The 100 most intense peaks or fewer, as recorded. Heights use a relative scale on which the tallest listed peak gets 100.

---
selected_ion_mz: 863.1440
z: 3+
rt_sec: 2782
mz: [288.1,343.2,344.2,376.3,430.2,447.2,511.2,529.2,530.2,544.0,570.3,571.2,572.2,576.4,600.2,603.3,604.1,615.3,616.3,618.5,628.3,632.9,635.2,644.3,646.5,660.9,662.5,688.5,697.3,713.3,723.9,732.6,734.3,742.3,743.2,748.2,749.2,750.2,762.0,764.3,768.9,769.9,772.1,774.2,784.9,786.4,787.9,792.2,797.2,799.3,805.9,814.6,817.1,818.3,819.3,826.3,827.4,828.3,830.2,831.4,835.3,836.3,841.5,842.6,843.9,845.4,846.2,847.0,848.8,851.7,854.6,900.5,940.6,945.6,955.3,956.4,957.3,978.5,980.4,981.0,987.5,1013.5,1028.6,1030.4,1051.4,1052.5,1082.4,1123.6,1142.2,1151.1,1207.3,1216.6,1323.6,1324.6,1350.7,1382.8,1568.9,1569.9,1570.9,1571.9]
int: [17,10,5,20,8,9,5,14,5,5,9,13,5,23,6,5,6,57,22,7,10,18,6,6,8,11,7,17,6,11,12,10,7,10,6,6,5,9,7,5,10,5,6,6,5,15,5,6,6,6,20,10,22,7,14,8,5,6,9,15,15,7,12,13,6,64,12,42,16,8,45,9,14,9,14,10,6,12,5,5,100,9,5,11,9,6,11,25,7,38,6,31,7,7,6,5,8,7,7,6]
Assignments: y2 +IR 288.1; y5 +TPE 615.3; y9 1051.4; y11^2 +IR 660.9; y17^2 980.4; y18^2 +V 1030.4; b1 +[+229.1629]-I 343.2; b2 +S 430.2; b3 +V 529.2; b4 +V 628.3; b5 +N 742.3; b6 +V 841.5; b7 +N 955.3; b16^2 987.5; y6-NH3 713.3; b3-H2O 511.2; b12^2 or y13^2 768.9; y14^2 or y7 817.1; b3 13C 530.2; y5 13C 616.3; b5 13C 743.2; b7 13C 956.4
Leading candidate: [+229.1629]-ISVVNVNPTNIRPHSDTPEIR [secure, 99%]
Molecular formula: C109[13C]4H188N33[15N]O35; Calculated mass: 2586.4081 Da; Share of listed intensity explained: 30%; Bonds covered: 11 of 20; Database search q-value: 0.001; Protein match: TRAF2 and NCK-interacting protein kinase (TNIK, Q9UKE5); Location: 1020-1040; Measured neutral mass: 2586.410 Da; Residues the ladder does not order: P8-N10, I11-R12, P13-D16, T17-E19, I20-R21

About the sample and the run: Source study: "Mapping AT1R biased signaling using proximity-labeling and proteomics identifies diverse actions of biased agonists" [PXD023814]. The sample was obtained from Homo sapiens. Experimental condition: material: cells (streptavidin-enriched proximity-labeled proteins); genotype: doxycycline-inducible AT1R-APEX overexpression; extract: biotin-streptavidin enrichment; method: TMT multiplexed labeling, Orbitrap. The protease here was trypsin. Fragmentation mode: CID. The fragment scans are low resolution (about ±0.5 m/z).